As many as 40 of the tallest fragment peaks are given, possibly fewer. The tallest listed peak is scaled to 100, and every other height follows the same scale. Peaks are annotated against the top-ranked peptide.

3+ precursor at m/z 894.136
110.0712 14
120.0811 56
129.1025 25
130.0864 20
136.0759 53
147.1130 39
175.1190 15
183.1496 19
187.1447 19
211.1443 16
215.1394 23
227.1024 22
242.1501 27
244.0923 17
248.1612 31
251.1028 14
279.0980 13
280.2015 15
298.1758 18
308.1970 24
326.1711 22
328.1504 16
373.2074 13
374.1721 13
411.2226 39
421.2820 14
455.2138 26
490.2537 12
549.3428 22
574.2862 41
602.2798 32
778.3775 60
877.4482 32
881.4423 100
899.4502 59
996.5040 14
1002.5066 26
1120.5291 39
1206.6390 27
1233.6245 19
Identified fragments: 120.0811 -> immonium F, 129.1025 -> y(1)-H2O, 130.0864 -> y(1)-NH3, 136.0759 -> immonium Y, 147.1130 -> y(1), 183.1496 -> int(PL-CO), 211.1443 -> int(PL), 227.1024 -> int(PE), 242.1501 -> int(LQ), 244.0923 -> int(NE), 248.1612 -> y(2), 298.1758 -> int(PLS), 308.1970 -> int(PPI), 326.1711 -> int(PEV), 374.1721 -> b(3), 411.2226 -> y(3), 421.2820 -> int(PPIL), 455.2138 -> int(PEVE), 549.3428 -> int(PPILQ), 574.2862 -> y(4), 602.2798 -> b(5), 778.3775 -> y(6), 877.4482 -> y(7), 881.4423 -> b(8)-H2O, 899.4502 -> b(8), 996.5040 -> b(9), 1120.5291 -> y(9), 1206.6390 -> b(11), 1233.6245 -> y(10)
Potential peptides:
#1 FPEVEPLSPPILQLNEVGFYYTK | 99%
Modifications: none; Formula: C129H190N26O36; Calculated mass: 2679.3836 Da; Measured neutral mass: 2679.386 Da

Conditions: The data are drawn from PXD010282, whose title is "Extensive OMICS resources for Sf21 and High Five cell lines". Species listed for the study: Spodoptera frugiperda and Trichoplusia ni. Experimental condition: strain: Sf21; material: cells; extract: tryptic peptides, high pH reversed-phase prefractionated; method: MaxQuant Andromeda peak list, HCD FTMS. Digest: trypsin. Charge deconvolution was applied to those fragments whose charge was readable.